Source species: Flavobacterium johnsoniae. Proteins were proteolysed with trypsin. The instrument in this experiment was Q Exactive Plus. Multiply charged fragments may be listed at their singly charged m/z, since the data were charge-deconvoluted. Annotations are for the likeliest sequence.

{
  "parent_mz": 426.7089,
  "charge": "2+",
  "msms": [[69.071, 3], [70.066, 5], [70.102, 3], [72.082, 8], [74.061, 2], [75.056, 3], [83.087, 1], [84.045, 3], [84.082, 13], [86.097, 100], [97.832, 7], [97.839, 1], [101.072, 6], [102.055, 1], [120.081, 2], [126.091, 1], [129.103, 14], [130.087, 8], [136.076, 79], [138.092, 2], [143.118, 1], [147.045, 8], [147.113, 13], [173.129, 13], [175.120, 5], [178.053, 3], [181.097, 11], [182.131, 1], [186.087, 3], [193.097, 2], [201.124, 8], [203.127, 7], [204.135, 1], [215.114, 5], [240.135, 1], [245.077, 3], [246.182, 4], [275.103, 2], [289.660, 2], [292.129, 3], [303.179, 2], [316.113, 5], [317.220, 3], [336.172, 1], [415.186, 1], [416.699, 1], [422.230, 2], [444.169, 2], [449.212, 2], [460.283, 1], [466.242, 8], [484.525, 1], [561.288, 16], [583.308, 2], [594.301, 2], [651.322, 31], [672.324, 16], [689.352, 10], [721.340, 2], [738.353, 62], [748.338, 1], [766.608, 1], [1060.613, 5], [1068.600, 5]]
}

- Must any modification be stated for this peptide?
  No, none.

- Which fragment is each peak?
  y1 +K at 147.113 | y2 +V at 246.182 | y3 +A at 317.220 | y5 +DE at 561.288 | y6 +Q at 689.352 | b2 +YQ at 292.129 | y1-H2O at 129.103 | y1-NH3 at 130.087 | y6-NH3 at 672.324 | y6-H2O++ at 336.172 | b2-NH3 at 275.103 | int DEA at 316.113 | int DEAV at 415.186 | imm(V) at 72.082 | imm(E-H2O) at 84.045 | imm(K-NH3) at 84.082 | imm(Q) at 101.072 | imm(E) at 102.055 | imm(Y) at 136.076

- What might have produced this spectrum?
  YQDEAVK
ID confidence: secure

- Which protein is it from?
  LysM domain-containing protein (SAMN05444388_105125, A0A1M5NU33), residues 504 to 510.

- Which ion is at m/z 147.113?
  Peak at m/z 147.113, assigned y1: the last residue (K), charge 1+.